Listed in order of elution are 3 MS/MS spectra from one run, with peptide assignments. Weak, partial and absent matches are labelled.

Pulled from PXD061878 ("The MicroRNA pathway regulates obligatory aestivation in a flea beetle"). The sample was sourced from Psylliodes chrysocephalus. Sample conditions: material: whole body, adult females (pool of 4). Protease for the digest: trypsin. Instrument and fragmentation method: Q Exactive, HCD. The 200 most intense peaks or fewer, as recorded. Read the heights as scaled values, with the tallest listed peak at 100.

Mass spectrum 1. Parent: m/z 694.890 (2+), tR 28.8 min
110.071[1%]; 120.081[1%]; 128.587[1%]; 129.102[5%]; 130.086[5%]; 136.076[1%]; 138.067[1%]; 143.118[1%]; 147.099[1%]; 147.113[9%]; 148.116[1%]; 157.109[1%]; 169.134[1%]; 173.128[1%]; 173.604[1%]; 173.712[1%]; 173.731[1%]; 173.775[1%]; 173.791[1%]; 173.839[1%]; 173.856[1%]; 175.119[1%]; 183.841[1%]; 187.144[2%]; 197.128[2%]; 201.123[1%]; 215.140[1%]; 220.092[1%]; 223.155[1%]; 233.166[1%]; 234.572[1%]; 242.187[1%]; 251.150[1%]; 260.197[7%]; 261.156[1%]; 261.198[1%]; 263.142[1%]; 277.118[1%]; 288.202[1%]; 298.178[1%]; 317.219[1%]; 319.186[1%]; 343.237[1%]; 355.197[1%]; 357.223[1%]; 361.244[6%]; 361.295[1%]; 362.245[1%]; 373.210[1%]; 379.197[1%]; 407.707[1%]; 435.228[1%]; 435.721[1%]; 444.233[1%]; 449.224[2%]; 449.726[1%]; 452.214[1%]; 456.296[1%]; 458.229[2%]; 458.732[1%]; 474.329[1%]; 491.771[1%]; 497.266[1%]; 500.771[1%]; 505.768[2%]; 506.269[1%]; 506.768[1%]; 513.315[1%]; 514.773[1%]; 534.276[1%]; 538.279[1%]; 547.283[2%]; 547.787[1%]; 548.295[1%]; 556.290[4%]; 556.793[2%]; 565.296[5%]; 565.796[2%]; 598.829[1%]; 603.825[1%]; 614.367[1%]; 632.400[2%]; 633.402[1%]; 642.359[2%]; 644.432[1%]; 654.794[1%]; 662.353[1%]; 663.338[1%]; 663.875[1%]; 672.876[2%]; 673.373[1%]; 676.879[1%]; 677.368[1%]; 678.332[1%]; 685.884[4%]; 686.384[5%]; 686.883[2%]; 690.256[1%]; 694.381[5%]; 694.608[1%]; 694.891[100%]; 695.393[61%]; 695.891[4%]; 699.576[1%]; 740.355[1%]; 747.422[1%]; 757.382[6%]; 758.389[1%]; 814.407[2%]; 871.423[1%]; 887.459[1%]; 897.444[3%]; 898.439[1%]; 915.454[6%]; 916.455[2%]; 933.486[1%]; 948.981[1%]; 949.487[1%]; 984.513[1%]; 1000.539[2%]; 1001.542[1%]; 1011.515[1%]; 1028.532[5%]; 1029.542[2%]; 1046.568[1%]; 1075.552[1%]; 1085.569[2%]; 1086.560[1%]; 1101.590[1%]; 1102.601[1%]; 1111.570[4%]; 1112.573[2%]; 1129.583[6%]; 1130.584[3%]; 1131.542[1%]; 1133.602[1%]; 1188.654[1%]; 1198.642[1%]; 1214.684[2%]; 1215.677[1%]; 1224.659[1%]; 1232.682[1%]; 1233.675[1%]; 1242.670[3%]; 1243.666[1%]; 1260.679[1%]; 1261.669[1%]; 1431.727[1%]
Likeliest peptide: RVTVGEDGTITIK, probability 75%
Marked peaks:
y1-H2O+	129.102
y1-NH3+	130.086
y1+	147.113
y1+ 13C	148.116
int VT-CO	173.128
int TI-CO	187.144
int TI-H2O	197.128
int VT	201.123
int TI	215.140
y2-H2O+	242.187
y2+	260.197
y2+ 13C	261.198
y3-H2O+	343.237
b3+	357.223
y3+	361.244
y3+ 13C	362.245
int GTIT	373.210
b7++	379.197
b8++	407.707
b9-H2O++	449.224
b9-H2O++ 13C	449.726
b4+	456.296
b9++	458.229
b9++ 13C	458.732
y4+	474.329
b10-H2O++	505.768
b10-H2O++ 13C	506.269
b10-H2O++ 13C2	506.768
b5+	513.315
b10++	514.773
b11-H2O++	556.290
b11-H2O++ 13C	556.793
b11++	565.296
b11++ 13C	565.796
y6+	632.400
y6+ 13C	633.402
b6+	642.359
precursor-H2O++	685.884
precursor-NH3++	686.384
precursor-NH3++ 13C	686.883
precursor++	694.891
precursor++ 13C	695.393
precursor++ 13C2	695.891
b7-NH3+	740.355
y7+	747.422
b7+	757.382
b7+ 13C	758.389
b8+	814.407
a9+	887.459
b9-H2O+	897.444
b9+	915.454
b9+ 13C	916.455
y9+	933.486
a10+	1000.539
a10+ 13C	1001.542
b10-NH3+	1011.515
b10+	1028.532
b10+ 13C	1029.542
a11+	1101.590
a11+ 13C	1102.601
b11-H2O+	1111.570
b11-H2O+ 13C	1112.573
b11+	1129.583
b11+ 13C	1130.584
y11+	1133.602
b12-H2O+	1224.659
y12+	1232.682
y12+ 13C	1233.675
b12+	1242.670
b12+ 13C	1243.666

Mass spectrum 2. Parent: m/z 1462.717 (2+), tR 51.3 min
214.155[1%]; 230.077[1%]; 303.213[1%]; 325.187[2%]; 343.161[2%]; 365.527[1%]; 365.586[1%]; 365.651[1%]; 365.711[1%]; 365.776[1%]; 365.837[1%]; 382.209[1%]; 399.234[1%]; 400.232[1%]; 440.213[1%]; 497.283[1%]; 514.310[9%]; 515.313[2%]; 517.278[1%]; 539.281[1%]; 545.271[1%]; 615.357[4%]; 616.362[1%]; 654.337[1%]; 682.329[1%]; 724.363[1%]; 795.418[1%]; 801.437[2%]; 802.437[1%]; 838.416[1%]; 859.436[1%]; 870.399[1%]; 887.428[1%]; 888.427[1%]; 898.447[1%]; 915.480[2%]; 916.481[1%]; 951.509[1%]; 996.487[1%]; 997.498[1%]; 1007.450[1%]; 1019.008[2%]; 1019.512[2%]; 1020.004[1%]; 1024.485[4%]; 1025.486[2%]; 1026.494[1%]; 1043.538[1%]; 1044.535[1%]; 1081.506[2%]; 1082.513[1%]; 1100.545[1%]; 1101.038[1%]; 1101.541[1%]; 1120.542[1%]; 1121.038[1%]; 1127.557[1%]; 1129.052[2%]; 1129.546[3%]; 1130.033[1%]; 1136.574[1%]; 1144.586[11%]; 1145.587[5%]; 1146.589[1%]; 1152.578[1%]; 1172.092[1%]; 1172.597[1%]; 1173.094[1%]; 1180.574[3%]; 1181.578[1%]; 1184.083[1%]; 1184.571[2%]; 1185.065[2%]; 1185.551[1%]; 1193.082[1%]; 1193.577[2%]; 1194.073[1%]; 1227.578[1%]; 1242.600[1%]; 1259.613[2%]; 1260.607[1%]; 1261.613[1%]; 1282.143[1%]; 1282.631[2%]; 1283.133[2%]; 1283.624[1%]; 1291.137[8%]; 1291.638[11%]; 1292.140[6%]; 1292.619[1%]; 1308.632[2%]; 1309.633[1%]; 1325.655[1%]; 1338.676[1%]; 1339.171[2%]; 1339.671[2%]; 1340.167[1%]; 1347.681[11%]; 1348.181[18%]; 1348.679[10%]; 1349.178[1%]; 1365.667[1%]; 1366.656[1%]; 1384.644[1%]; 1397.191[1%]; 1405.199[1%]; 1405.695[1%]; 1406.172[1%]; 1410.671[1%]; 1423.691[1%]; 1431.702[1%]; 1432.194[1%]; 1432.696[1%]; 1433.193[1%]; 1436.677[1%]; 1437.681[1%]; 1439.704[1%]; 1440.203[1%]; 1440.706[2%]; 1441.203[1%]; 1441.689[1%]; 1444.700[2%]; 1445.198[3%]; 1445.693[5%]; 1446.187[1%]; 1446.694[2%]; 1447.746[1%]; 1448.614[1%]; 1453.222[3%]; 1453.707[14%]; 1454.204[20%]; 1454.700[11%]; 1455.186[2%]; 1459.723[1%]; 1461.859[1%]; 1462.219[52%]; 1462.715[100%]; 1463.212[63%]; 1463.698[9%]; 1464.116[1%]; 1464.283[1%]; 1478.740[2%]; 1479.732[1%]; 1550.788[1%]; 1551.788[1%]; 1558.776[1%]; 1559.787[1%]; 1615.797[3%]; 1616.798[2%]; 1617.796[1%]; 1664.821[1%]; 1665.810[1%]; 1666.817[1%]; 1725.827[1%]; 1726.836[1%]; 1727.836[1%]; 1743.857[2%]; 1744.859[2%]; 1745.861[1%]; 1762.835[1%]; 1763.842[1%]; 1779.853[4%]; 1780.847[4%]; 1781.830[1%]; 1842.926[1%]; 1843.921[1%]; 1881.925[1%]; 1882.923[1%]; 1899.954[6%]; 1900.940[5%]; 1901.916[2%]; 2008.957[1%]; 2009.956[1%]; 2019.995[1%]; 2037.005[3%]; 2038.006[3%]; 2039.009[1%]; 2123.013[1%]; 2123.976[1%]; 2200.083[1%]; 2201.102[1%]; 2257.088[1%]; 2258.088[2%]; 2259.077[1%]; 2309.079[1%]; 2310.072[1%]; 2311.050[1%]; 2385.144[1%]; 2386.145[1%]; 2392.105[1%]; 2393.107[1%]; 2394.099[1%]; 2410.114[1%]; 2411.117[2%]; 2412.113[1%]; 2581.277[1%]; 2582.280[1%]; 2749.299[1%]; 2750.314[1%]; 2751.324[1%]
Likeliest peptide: NDLPVQGYHGVQGLWDTQNWTPNKR selected as M+1, probability 99%
Chemical formula: C130H191N39O39
Theoretical neutral mass: 2922.4161 Da
Intensity explained: 89%
Bond coverage: 23 of 24
Marked peaks:
b2+	230.077
y2+	303.213
int PVQ	325.187
b3+	343.161
int PVQG	382.209
y3-NH3+	400.232
b4+	440.213
y4-NH3+	497.283
y4+	514.310
y4+ 13C	515.313
b5+	539.281
int PVQGY	545.271
y5+	615.357
y5+ 13C	616.362
int PVQGYH	682.329
b7+	724.363
y6+	801.437
y6+ 13C	802.437
a8+	859.436
b8-NH3+	870.399
b8+	887.428
b8+ 13C	888.427
y7-NH3+	898.447
y7+	915.480
y7+ 13C	916.481
a9+	996.487
a9+ 13C	997.498
b9-NH3+	1007.450
y17++	1019.008
y17++ 13C	1019.512
b9+	1024.485
b9+ 13C	1025.486
b9+ 13C2	1026.494
y8+	1043.538
y8+ 13C	1044.535
b10+	1081.506
b10+ 13C	1082.513
y18++	1100.545
y18++ 13C	1101.038
y18++ 13C2	1101.541
y19-NH3++	1120.542
y19-NH3++ 13C	1121.038
y9-NH3+	1127.557
y19++	1129.052
y19++ 13C	1129.546
y9+	1144.586
y9+ 13C	1145.587
y9+ 13C2	1146.589
a11+	1152.578
b11+	1180.574
b11+ 13C	1181.578
y20-H2O++	1184.083
y20-NH3++	1184.571
y20-NH3++ 13C	1185.065
y20++	1193.082
y20++ 13C	1193.577
y20++ 13C2	1194.073
y10+	1259.613
y10+ 13C	1260.607
y10+ 13C2	1261.613
y22-H2O++	1282.143
y22-NH3++	1282.631
y22-NH3++ 13C	1283.133
y22-NH3++ 13C2	1283.624
y22++	1291.137
y22++ 13C	1291.638
y22++ 13C2	1292.140
b12+	1308.632
b12+ 13C	1309.633
y23-H2O++	1338.676
y23-NH3++	1339.171
y23-NH3++ 13C	1339.671
y23-NH3++ 13C2	1340.167
y23++	1347.681
y23++ 13C	1348.181
y23++ 13C2	1348.679
y23++ 13C3	1349.178
b13+	1365.667
y24++	1405.199
y24++ 13C	1405.695
precursor-H2O++	1453.222
precursor-NH3++	1453.707
precursor-NH3++ 13C	1454.204
precursor-NH3++ 13C2	1454.700
precursor++	1462.219
precursor++ 13C	1462.715
precursor++ 13C2	1463.212
b14+	1478.740
b14+ 13C	1479.732
y12+	1558.776
y12+ 13C	1559.787
y13+	1615.797
y13+ 13C	1616.798
y13+ 13C2	1617.796
b15+	1664.821
y14-NH3+	1726.836
y14-NH3+ 13C	1727.836
y14+	1743.857
y14+ 13C	1744.859
y14+ 13C2	1745.861
b16+	1779.853
b16+ 13C	1780.847
y15+	1842.926
y15+ 13C	1843.921
y16-H2O+	1881.925
y16-NH3+	1882.923
y16+	1899.954
b18+	2008.957
b18+ 13C	2009.956
y17-NH3+	2019.995
y17+	2037.005
y17+ 13C	2038.006
y17+ 13C2	2039.009
b19+	2123.013
y18+	2200.083
y18+ 13C	2201.102
y19+	2257.088
y19+ 13C	2258.088
y19+ 13C2	2259.077
b20+	2309.079
b20+ 13C	2310.072
y20+	2385.144
y20+ 13C	2386.145
b21-H2O+	2392.105
b21-H2O+ 13C	2393.107
b21-H2O+ 13C2	2394.099
b21+	2410.114
b21+ 13C	2411.117
b21+ 13C2	2412.113
y22+	2581.277
y22+ 13C	2582.280
b24+	2749.299
b24+ 13C	2750.314
b24+ 13C2	2751.324

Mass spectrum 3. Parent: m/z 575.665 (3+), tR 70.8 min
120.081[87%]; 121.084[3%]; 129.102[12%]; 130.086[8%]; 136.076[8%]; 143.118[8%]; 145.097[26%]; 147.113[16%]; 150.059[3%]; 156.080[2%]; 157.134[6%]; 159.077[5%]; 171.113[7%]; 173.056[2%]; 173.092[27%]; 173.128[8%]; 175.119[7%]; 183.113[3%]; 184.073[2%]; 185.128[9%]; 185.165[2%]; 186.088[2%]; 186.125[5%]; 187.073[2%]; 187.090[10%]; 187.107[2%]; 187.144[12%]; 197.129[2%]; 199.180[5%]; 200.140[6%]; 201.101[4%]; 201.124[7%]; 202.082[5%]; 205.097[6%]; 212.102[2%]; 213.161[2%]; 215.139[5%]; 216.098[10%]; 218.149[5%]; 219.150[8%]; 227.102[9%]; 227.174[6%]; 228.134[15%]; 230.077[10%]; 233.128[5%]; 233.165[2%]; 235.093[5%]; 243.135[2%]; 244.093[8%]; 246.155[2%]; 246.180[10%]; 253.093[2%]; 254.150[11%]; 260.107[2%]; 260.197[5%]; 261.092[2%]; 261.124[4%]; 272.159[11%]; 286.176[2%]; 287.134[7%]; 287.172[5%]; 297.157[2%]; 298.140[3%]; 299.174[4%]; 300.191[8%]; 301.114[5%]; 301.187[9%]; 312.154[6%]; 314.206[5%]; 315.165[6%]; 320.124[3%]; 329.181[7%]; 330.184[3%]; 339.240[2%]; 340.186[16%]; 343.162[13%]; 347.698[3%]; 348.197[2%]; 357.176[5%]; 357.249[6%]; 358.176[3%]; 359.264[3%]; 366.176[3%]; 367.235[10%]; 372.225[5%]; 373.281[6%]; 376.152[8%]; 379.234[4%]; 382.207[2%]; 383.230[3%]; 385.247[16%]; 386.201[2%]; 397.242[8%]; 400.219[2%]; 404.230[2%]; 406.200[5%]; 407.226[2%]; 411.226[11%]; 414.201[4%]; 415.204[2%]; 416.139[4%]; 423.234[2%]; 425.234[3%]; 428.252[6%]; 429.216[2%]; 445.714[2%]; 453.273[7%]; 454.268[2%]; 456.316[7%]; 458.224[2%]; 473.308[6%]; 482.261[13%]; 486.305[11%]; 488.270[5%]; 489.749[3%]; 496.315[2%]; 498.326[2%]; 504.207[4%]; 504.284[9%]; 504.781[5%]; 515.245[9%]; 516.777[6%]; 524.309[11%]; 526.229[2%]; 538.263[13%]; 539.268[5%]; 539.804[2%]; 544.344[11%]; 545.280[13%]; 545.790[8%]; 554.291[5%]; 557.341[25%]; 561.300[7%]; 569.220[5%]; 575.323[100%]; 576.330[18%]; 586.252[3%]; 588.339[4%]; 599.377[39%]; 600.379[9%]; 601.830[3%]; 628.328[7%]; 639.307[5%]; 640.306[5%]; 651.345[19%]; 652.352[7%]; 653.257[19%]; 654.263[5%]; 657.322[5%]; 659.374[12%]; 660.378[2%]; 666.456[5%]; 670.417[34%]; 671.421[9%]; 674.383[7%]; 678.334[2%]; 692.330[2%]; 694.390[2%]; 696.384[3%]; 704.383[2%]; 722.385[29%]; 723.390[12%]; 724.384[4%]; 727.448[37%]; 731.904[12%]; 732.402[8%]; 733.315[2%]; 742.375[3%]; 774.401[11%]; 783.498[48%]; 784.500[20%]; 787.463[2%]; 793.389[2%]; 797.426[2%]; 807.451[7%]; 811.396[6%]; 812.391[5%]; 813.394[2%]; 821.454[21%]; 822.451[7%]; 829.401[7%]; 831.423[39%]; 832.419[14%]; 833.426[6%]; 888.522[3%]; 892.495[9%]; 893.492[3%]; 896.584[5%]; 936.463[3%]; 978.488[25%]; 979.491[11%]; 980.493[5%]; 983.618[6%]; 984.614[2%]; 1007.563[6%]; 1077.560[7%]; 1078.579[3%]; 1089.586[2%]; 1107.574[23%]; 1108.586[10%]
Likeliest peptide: TAINN[Deamidated]INSIIAPELIK, probability 50% / TAIN[Deamidated]NINSIIAPELIK, probability 45%
The peaks do not settle the modification site.
Marked peaks for the first candidate:
y1-H2O+	129.102
y1-NH3+	130.086
a2+	145.097
y1+	147.113
b2+	173.092
y3++	187.144
y2+	260.197
b3+	286.176
int INS-H2O	297.157
int APE	298.140
int AIN	299.174
y5++	300.191
int SII	314.206
int INS	315.165
int PEL	340.186
int INN[Deamidated]	343.162
a4+	372.225
y3+	373.281
b4-H2O+	382.207
int SIIA	385.247
b4+	400.219
int IAPE	411.226
int AINN[Deamidated]	414.201
int AINN[Deamidated] 13C	415.204
int INSI	428.252
int PELI	453.273
b5+	515.245
y5+	599.377
y5+ 13C	600.379
b6+	628.328
y6+	670.417
y6+ 13C	671.421
b7+	742.375
y7+	783.498
y7+ 13C	784.500
b8-H2O+	811.396
b8+	829.401
y8+	896.584
y9+	983.618
y9+ 13C	984.614